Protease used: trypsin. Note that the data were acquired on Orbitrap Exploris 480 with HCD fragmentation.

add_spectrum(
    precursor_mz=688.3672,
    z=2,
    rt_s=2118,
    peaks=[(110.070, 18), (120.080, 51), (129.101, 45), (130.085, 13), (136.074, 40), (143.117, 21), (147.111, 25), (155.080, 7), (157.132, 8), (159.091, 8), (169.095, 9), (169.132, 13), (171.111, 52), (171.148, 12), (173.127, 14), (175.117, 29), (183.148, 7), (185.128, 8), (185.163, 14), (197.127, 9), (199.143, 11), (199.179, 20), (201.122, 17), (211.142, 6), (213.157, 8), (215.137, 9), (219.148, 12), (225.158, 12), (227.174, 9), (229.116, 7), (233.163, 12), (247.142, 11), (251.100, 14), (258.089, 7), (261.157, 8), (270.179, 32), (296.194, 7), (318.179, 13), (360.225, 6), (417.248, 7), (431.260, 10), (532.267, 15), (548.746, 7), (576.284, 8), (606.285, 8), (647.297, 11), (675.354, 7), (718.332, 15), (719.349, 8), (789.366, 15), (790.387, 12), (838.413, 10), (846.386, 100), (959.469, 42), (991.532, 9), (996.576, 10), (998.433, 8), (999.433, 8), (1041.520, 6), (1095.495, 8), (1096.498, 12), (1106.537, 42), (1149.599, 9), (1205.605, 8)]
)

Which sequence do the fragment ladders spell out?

From precursor m/z 688.3672 and charge 2+, the neutral mass comes to 1374.720 Da.

Take water plus a proton (19.018) as the start and read the y series from the C-terminus:
y1 175.117: +156.099 = R
y 532.267: +357.150 = an open gap
y 647.297: +115.030 = D
y 718.332: +71.035 = A
y 789.366: +71.034 = A
y 846.386: +57.020 = G
y 959.469: +113.083 = L/I
y 1106.537: +147.068 = F
y 1205.605: +99.068 = V
End of the y ladder to MH+: 170.12 = perhaps A + V, or G + L/I (order unknown)

Start at 1.007 (a proton) and follow the b series from the N-terminus:
b2 171.111: +170.104 = perhaps A + V, or G + L/I (order unknown)
b3 270.179: +99.068 = V
b4 417.248: +147.069 = F

These singly charged ions give only part of the sequence: [170.104 Da]VFLGAAD[357.150 Da]R. L stands for leucine or isoleucine, which have the same mass.

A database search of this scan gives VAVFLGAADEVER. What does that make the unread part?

Gap 170.104 -> VA (170.106)
Gap 357.150 -> EVE (357.154)
The whole peptide comes to 1374.714 Da, against 1374.720 measured.

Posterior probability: 99%
Interpreted peaks:
m/z 120.080: immonium F
m/z 143.117: a2
m/z 171.111: b2
m/z 175.117: y1
m/z 201.122: EV-CO internal
m/z 219.148: VF-CO internal
m/z 229.116: EV internal
m/z 233.163: FL-CO internal
m/z 247.142: VF internal
m/z 261.157: FL internal
m/z 270.179: b3
m/z 318.179: AVF internal
m/z 360.225: VFL internal
m/z 417.248: b4
m/z 431.260: AVFL internal
m/z 532.267: y4
m/z 647.297: y5
m/z 718.332: y6
m/z 789.366: y7
m/z 846.386: y8
m/z 959.469: y9
m/z 1106.537: y10
m/z 1205.605: y11
Probable second peptide in the scan: DYPC[+57.0215]YVTGWGR [z=2] - y5 576.284, y6 675.354, y7 838.413, y9 1095.495